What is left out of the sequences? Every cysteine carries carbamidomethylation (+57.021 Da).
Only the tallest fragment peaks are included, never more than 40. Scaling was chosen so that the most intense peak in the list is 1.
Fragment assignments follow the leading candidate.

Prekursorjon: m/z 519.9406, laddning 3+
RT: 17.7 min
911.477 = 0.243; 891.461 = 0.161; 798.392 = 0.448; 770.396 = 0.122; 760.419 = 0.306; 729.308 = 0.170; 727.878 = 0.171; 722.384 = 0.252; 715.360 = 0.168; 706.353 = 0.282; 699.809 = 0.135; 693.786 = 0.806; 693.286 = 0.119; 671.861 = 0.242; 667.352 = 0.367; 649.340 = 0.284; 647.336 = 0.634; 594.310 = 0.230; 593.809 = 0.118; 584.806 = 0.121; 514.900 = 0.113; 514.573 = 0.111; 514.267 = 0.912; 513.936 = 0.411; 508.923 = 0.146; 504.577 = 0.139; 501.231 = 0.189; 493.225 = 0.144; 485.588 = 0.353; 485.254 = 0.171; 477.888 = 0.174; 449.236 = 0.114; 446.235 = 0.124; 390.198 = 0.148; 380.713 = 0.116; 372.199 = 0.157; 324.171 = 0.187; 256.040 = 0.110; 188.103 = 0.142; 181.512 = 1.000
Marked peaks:
  390.198 y3
  647.336 y5
  324.171 y5++
  760.419 y6
  380.713 y6++
  891.461 y7
  446.235 y7++
  593.809 y10++
  671.861 y11++
  722.384 y12++
  372.199 b3
  667.352 b6
  798.392 b7
  911.477 b8
  584.806 b10++
  706.353 b12++
  501.231 y4-H2O
  649.340 b6-H2O
  188.103 a2
  770.396 a7
  513.936 prec-H2O+++
  514.267 prec-NH3+++
Proposed sequence: NTRPPTMIKEQDK
Estimated confidence: 99%
Modified residues: none
Elemental formula: C65H112N20O22S
Theoretical neutral mass: 1556.7981 Da
Mass error: +1.2 ppm
Intensity explained: 58%
Species: Chlamydomonas reinhardtii
Order taken from the database: P4-T6, K9-E10, Q11-D12

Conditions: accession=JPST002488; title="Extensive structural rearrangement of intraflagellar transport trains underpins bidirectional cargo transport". The specimen is from Chlamydomonas reinhardtii. The sample: strain: CC-4422 (dhc1b-3, mt+); genotype: dhc1b-3 temperature-sensitive dynein-2 heavy chain mutant; material: cilia; treatment: 34 °C for 10 hours, in situ DSSO cross-linking; medium: Tris-acetate-phosphate (TAP); extract: DSSO cross-linked peptides, size exclusion chromatography fraction; fraction: SEC B12. enzyme=trypsin. Spectra from Orbitrap Eclipse.